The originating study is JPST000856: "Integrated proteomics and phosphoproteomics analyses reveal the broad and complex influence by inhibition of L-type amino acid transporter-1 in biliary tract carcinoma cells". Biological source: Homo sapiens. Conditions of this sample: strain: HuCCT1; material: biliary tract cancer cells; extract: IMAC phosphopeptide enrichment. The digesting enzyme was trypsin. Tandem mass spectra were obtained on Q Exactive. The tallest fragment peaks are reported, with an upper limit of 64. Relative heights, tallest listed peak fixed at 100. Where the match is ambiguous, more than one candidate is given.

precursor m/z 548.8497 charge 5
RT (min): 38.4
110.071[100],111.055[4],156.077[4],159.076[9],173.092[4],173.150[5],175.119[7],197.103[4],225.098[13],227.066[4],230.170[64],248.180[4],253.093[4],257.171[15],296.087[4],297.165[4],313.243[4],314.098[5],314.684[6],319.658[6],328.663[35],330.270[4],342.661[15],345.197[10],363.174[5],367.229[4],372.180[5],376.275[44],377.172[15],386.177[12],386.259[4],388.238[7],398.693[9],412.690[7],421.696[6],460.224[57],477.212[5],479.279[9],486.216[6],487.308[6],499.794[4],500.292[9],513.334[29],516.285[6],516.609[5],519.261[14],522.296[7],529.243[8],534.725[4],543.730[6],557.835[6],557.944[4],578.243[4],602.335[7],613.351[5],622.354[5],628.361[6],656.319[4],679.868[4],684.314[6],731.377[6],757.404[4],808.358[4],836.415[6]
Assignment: [TMT6plex]-DDSHSAEDS[Phospho]EDEK[TMT6plex]EDHK[TMT6plex] [75%]; alternatively [TMT6plex]-DDSHS[Phospho]AEDSEDEK[TMT6plex]EDHK[TMT6plex] [20%]
The site of the modification is ambiguous.
Fragment assignments for the leading candidate: 110.071 = imm. H; 159.076 = SA internal; 197.103 = SH-CO internal; 225.098 = SH internal; 230.170 = cleaved tag; 253.093 = DH internal; 257.171 = y2²⁺; 314.684 = y3²⁺; 342.661 = b4²⁺; 345.197 = b1; 376.275 = y1; 377.172 = b5-H2O²⁺; 386.177 = b5²⁺; 412.690 = b6-H2O²⁺; 421.696 = b6²⁺; 460.224 = b2; 477.212 = b7-H2O²⁺; 486.216 = b7²⁺; 487.308 = EK[TMT6plex] internal; 513.334 = y2; 519.261 = a3; 529.243 = b3-H2O; 534.725 = b8-H2O²⁺; 543.730 = b8²⁺; 557.835 = y5²⁺; 578.243 = b9-H3PO4²⁺; 602.335 = DEK[TMT6plex] internal; 613.351 = y6-H2O²⁺; 622.354 = y6²⁺; 628.361 = y3; 656.319 = a4; 679.868 = y7²⁺; 684.314 = b4; 731.377 = EDEK[TMT6plex] internal; 757.404 = y4; 836.415 = y10-H3PO4²⁺